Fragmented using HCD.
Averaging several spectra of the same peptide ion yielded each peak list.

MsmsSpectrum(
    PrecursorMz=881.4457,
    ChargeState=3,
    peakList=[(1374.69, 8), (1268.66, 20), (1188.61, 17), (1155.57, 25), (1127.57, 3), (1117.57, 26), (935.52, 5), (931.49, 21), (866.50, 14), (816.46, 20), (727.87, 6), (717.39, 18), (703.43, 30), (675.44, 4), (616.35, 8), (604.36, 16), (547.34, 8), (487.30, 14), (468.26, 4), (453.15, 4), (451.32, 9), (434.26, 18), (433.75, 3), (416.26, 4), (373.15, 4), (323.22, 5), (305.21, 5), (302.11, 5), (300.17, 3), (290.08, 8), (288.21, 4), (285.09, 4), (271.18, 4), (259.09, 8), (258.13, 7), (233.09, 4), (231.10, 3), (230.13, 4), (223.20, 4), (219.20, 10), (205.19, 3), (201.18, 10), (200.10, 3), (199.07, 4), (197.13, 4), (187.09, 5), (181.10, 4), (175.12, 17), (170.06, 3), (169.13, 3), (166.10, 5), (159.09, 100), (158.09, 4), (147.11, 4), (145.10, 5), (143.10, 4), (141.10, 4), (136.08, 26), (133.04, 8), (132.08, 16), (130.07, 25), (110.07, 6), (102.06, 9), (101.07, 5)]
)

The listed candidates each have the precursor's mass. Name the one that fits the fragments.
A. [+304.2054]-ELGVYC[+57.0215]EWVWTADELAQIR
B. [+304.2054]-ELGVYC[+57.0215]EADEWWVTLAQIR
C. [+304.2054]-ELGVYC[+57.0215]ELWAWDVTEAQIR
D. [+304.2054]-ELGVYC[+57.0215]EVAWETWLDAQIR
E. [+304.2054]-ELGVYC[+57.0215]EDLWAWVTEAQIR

[+304.2054]-ELGVYC[+57.0215]ELWAWDVTEAQIR, labeled C. Matches (b and y ions) = 10 for A, 10 for B, 18 for C, 10 for D and 13 for E.

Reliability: 99%
What each peak is: 175.12 y1 +R, 288.21 y2 +I, 416.26 y3 +Q, 487.30 y4 +A, 616.35 y5 +E, 717.39 y6 +T, 816.46 y7 +V, 931.49 y8 +D, 1117.57 y9 +W, 1188.61 y10 +A, 1374.69 y11 +W, 434.26 b1 +[+304.2054]-E, 547.34 b2 +L, 604.36 b3 +G, 703.43 b4 +V, 866.50 b5 +Y, 1155.57 b7 +C[+57.0215]E, 1268.66 b8 +L, 158.09 y1-NH3, 271.18 y2-NH3, 675.44 a4, 1127.57 a7, 200.10 internal AQ, 230.13 internal WA-CO, 231.10 internal TE, 258.13 internal WA, 290.08 internal C[+57.0215]E, 300.17 internal LW, 302.11 internal WD, 373.15 internal AWD, 453.15 internal YC[+57.0215]E, 101.07 imm. Q, 102.06 imm. E, 133.04 imm. C(cam), 136.08 imm. Y, 159.09 imm. W, 305.21 intact tag